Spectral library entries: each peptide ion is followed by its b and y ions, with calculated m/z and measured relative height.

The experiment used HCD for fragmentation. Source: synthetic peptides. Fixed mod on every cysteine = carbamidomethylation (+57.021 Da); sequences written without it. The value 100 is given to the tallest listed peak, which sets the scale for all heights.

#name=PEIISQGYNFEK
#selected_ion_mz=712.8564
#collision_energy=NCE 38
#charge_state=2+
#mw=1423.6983
147.11  11 y(1)
227.10  100 b(2)
276.16  5 y(2)
340.19  27 b(3)
423.22  11 y(3)
453.27  3 b(4)
537.27  11 y(4)
700.33  6 y(5)
757.35  11 y(6)
885.41  2 y(7)
972.44  14 y(8)
1085.53  10 y(9)
1198.61  4 y(10)
END

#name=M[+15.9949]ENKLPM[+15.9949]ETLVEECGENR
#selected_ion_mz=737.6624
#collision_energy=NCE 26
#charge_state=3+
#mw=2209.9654
175.12  5 y(1)
277.09  7 b(2)
289.16  9 y(2)
318.13  4 y(5)(2+)
391.13  3 b(3)
418.20  3 y(3)
438.70  6 b(7)(2+)
447.17  1 y(7)(2+)
475.23  20 y(4)
496.71  9 y(8)(2+)
503.22  12 b(8)(2+)
519.22  5 b(4)
553.25  2 y(9)(2+)
553.75  55 b(9)(2+)
610.29  24 b(10)(2+)
632.31  31 b(5)
635.26  34 y(5)
659.82  13 b(11)(2+)
724.34  5 b(12)(2+)
729.36  5 b(6)
764.30  42 y(6)
788.87  3 b(13)(2+)
790.34  12 y(13)(2+)
846.88  2 y(14)(2+)
868.88  1 b(14)(2+)
876.40  5 b(7)
893.34  100 y(7)
910.93  1 y(15)(2+)
967.95  1 y(16)(2+)
992.41  83 y(8)
1005.44  4 b(8)
1032.47  1 y(17)(2+)
1105.49  23 y(9)
1106.49  19 b(9)
1206.54  7 y(10)
1219.57  11 b(10)
1318.64  5 b(11)
1335.58  3 y(11)
1447.68  2 b(12)
END

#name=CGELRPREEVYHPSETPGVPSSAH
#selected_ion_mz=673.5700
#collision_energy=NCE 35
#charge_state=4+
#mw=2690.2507
156.08  68 y(1)
218.06  2 b(2)
227.11  14 y(2)
249.62  8 y(5)(2+)
314.15  13 y(3)
347.10  4 b(3)
376.19  8 y(8)(2+)
401.18  8 y(4)
435.22  2 b(7)(2+)
460.19  1 b(4)
498.23  86 y(5)
499.75  3 b(8)(2+)
509.58  6 b(12)(3+)
564.27  13 b(9)(2+)
565.27  18 y(16)(3+)
570.94  7 b(14)(3+)
597.30  6 y(6)
608.28  11 y(17)(3+)
613.80  12 b(10)(2+)
613.95  10 b(15)(3+)
616.29  5 b(5)
647.64  7 b(16)(3+)
654.32  8 y(7)
660.31  1 y(18)(3+)
679.99  2 b(17)(3+)
695.33  43 b(11)(2+)
698.99  6 b(18)(3+)
732.02  1 b(19)(3+)
751.37  40 y(8)
763.86  100 b(12)(2+)
764.37  81 b(20)(3+)
812.39  3 b(13)(2+)
847.39  4 y(16)(2+)
852.42  4 y(9)
869.44  1 b(7)
911.92  3 y(17)(2+)
920.43  12 b(15)(2+)
970.95  4 b(16)(2+)
981.46  2 y(10)
1047.99  9 b(18)(2+)
1068.50  2 y(11)
1097.52  3 b(19)(2+)
1226.59  1 b(10)
1389.66  3 b(11)
1526.72  1 b(12)
END

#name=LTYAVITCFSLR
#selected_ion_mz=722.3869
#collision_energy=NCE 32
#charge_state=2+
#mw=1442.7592
175.12  15 y(1)
215.14  17 b(2)
375.24  11 y(3)
378.20  9 b(3)
449.24  22 b(4)
522.30  15 y(4)
548.31  12 b(5)
682.33  31 y(5)
783.38  69 y(6)
896.47  100 y(7)
995.53  62 y(8)
1066.57  52 y(9)
1229.63  34 y(10)
1330.68  4 y(11)
END

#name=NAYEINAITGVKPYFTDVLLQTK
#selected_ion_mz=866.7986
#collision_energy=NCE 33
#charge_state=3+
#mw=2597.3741
147.11  35 y(1)
186.09  100 b(2)
248.16  52 y(2)
349.15  75 b(3)
376.22  33 y(3)
478.19  36 b(4)
489.30  27 y(4)
591.28  18 b(5)
602.39  17 y(5)
726.91  17 y(12)(2+)
855.48  17 y(15)(2+)
947.54  17 y(17)(2+)
1061.10  15 y(19)(2+)
1064.60  22 y(9)
1324.71  70 y(11)
1452.81  17 y(12)
END